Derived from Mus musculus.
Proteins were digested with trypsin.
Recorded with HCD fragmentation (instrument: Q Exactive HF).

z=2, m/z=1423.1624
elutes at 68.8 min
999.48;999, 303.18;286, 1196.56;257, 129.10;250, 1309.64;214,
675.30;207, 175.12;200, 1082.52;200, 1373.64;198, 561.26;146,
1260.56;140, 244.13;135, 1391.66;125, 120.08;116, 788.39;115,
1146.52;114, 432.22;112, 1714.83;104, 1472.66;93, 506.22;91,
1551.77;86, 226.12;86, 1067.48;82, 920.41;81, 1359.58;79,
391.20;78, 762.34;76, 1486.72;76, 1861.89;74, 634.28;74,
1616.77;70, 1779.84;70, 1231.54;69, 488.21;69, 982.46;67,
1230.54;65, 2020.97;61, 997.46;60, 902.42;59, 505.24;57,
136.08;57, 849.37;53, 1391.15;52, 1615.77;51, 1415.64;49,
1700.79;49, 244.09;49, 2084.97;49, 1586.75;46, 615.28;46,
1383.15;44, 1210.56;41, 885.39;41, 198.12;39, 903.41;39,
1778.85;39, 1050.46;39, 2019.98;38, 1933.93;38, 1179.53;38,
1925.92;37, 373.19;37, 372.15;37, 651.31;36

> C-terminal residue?
Arginine, written R.

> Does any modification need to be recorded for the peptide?
Yes, as follows: deamidation on N2 and oxidation on M15.

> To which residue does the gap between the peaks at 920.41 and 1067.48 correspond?
With a residue mass of 147.07, phenylalanine (F) matches the gap of 147.07.

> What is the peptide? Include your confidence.
FN(+0.98)KDQQSAFYEILNM(+15.99)PNLNEEQR, highly likely

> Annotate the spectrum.
175.12 [y1] | 303.18 [y2] | 432.22 [y3] | 561.26 [y4] | 675.30 [y5] | 788.39 [y6] | 999.48 [y8] | 1146.52 [y9] | 1260.56 [y10] | 1373.64 [y11] | 1486.72 [y12] | 1615.77 [y13] | 1778.85 [y14] | 391.20 [b3] | 506.22 [b4] | 634.28 [b5] | 762.34 [b6] | 849.37 [b7] | 920.41 [b8] | 1067.48 [b9] | 1230.54 [b10] | 1359.58 [b11] | 1472.66 [b12] | 982.46 [y8-NH3] | 1082.52 [y9-CH4SO] | 1196.56 [y10-CH4SO] | 1309.64 [y11-CH4SO] | 1551.77 [y13-CH4SO] | 1714.83 [y14-CH4SO] | 1861.89 [y15-CH4SO] | 2019.98 [y17-CH4SO] | 373.19 [b3-H2O] | 488.21 [b4-H2O] | 1050.46 [b9-NH3] | 1391.15 [p-CH4SO(2+)] | 244.09 [internal-DQ] | 244.13 [internal-N(+0.98)K] | 372.15 [internal-DQQ] | 120.08 [imm F] | 136.08 [imm Y] | 1231.54 [b10 isotope] | 1616.77 [y13 isotope] | 1779.84 [y14 isotope] | 2020.97 [y17-CH4SO isotope]

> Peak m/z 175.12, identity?
Ion y1 is the peak at m/z 175.12: the last residue (R), charge 1+.

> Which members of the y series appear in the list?
y1, y2, y3, y4, y5, y6, y8, y9, y10, y11, y12, y13 and y14.

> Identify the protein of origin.
Immunoglobulin G-binding protein A (spa, P38507, Staphylococcus aureus), residues 100 to 122.

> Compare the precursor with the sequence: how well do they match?
Theoretical m/z 1423.1585; mass error +2.7 ppm.